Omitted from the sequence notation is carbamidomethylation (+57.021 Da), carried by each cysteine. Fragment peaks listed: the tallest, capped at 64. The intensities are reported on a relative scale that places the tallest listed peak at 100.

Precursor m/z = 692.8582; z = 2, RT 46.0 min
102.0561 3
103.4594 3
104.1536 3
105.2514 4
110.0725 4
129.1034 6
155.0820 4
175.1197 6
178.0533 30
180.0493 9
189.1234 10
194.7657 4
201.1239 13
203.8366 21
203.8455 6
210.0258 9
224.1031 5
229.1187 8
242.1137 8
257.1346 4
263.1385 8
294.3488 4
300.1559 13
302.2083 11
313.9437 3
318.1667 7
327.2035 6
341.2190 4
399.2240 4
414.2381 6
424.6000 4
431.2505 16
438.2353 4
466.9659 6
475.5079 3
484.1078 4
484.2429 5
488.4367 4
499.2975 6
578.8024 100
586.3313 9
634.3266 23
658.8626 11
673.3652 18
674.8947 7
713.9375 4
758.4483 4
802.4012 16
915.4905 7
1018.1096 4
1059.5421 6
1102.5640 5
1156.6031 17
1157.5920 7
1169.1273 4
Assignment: VEPGSLESSPGLGR
Certainty: 99%
Competing matches: -
Mods: none
Elemental formula: C58H97N17O22
Theoretical neutral mass: 1383.6994 Da
Precursor error: +1.8 ppm
Bond coverage: 8 of 13
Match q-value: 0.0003
Protein: La-related protein 4B (LARP4B, Q92615)
Protein positions: 480-493
Taxon: Homo sapiens
Precursor neutral mass: 1383.702 Da
Order taken from the database: V1-E2, G4-S5, P10-G13
Assigned peaks:
175.1197	y1+
499.2975	y5+
586.3313	y6+
673.3652	y7+
802.4012	y8+
915.4905	y9+
1059.5421	y11+
1156.6031	y12+
578.8024	y12++
229.1187	b2+
634.3266	y13-H2O++
201.1239	a2+
155.0820	int. PG
224.1031	int. PGS-H2O
242.1137	int. PGS
484.2429	int. PGSLE
102.0561	imm(E)

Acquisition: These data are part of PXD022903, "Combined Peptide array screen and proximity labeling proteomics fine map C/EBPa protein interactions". Material from Homo sapiens was analysed. Experimental condition: strain: NB4; material: cells; genotype: BirA* ligase only (control); extract: neutravidin pulldown of biotinylated proteins; method: BioID, label-free DDA, Q Exactive HF-X. Digestion of the proteins employed trypsin. The spectra were recorded with HCD fragmentation.